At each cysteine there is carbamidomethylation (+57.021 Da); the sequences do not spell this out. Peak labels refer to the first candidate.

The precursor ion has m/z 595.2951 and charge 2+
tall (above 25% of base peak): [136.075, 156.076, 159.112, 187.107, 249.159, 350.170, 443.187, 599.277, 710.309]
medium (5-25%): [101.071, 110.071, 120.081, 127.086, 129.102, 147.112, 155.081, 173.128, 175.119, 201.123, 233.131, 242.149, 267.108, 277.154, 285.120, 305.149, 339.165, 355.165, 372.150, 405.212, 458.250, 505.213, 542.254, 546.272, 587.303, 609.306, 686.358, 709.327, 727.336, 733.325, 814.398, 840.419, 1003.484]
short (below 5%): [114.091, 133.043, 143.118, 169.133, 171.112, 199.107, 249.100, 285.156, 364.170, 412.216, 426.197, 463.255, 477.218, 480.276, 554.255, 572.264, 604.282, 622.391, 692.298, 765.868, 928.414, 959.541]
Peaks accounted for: y(1) (156.076) | y(2) (285.120) | y(3) (372.150) | y(4) (443.187) | y(5) (542.254) | y(6) (599.277) | y(7) (727.336) | y(7)++ (364.170) | y(8) (840.419) | y(9) (1003.484) | b(2) (187.107) | b(3) (350.170) | b(4) (463.255) | y(2)-H2O (267.108) | y(7)-H2O (709.327) | y(7)-NH3 (710.309) | y(7)-H2O++ (355.165) | a(2) (159.112) | VA-CO internal (143.118) | VA internal (171.112) | IQ internal (242.149) | YI-CO internal (249.159) | YI internal (277.154) | QGV internal (285.156) | YIQ internal (405.212) | Imm-Q (101.071) | Imm-H (110.071) | Imm-Y (136.075)
Candidates:
1. SVYIQGVASEH [0.99]
Modifications: none
Formula: C52H80N14O18
Precursor mass error: -1.6 ppm
Matched intensity: 74%
From protein: Galectin-4 (LGALS4, P56470)
Location: 32-42
Organism: Homo sapiens
Measured neutral mass: 1188.576 Da

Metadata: The biological source of the sample is Homo sapiens. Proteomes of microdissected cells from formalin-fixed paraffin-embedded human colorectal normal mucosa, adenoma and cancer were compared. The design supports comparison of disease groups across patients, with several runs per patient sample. Recorded for this sample: material: colorectal tissue, microdissected cells (FFPE); clinical group: normal mucosa. Fragmentation was carried out by HCD.